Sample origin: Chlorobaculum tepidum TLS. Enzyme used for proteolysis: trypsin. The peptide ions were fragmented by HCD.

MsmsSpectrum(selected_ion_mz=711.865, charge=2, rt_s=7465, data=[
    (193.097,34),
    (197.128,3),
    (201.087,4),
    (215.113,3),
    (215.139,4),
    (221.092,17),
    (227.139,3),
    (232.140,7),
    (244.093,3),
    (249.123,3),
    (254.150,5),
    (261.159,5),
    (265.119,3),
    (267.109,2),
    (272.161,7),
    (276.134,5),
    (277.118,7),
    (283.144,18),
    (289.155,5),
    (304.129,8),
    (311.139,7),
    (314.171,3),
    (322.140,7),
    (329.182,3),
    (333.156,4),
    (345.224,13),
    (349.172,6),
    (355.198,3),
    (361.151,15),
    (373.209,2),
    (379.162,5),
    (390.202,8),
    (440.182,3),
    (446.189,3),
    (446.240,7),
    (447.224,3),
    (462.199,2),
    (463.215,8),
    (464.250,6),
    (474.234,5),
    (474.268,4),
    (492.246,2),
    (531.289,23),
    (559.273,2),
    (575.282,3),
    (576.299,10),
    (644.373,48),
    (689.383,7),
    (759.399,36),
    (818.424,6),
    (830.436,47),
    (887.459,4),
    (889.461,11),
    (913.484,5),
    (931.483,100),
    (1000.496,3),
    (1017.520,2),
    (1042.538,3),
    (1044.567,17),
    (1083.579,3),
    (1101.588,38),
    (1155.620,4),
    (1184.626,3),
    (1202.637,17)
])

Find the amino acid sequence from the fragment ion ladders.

Precursor: m/z 711.865; charge: 2+; neutral mass: 1421.715 Da.

y ions in order from the C-terminus, measured from water plus a proton (19.018):
y2 232.140: +213.122 = a gap that may be G + R, or N + V (this step gives no order)
y3 345.224: +113.084 = L/I
y4 474.268: +129.044 = E
y5 531.289: +57.021 = G
y6 644.373: +113.084 = L/I
y7 759.399: +115.026 = D
y8 830.436: +71.037 = A
y9 931.483: +101.047 = T
y10 1044.567: +113.084 = L/I
y11 1101.588: +57.021 = G
y12 1202.637: +101.049 = T
From the final y ion to the full peptide (MH+): 220.09 = a gap that may be G + Y (this step gives no order)

b ions: N-terminus first, starting mass one proton (1.007):
b2 221.092: +220.085 = a gap that may be G + Y (this step gives no order)
b3 322.140: +101.048 = T
b4 379.162: +57.022 = G
b5 492.246: +113.084 = L/I

That gives [220.085]TGLTADLGEL[213.122]; these steps do not settle the rest. Read L as L or I.

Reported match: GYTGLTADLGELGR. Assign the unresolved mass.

220.085: GY, 220.085 by calculation
213.122: GR, 213.123 by calculation
Total: 1421.715 Da calculated, 1421.715 Da from the precursor.

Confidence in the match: 0.99
Identified fragments:
193.097 → a(2)
197.128 → internal-LT-H2O
215.113 → y(2)-NH3
215.139 → internal-LT
221.092 → b(2)
232.140 → y(2)
254.150 → internal-TGL-H2O
265.119 → internal-YT
272.161 → internal-TGL
304.129 → b(3)-H2O
322.140 → b(3)
345.224 → y(3)
361.151 → b(4)-H2O
373.209 → internal-TGLT
379.162 → b(4)
464.250 → a(5)
474.234 → b(5)-H2O
474.268 → y(4)
492.246 → b(5)
531.289 → y(5)
575.282 → b(6)-H2O
644.373 → y(6)
759.399 → y(7)
830.436 → y(8)
931.483 → y(9)
1044.567 → y(10)
1083.579 → y(11)-H2O
1101.588 → y(11)
1184.626 → y(12)-H2O
1202.637 → y(12)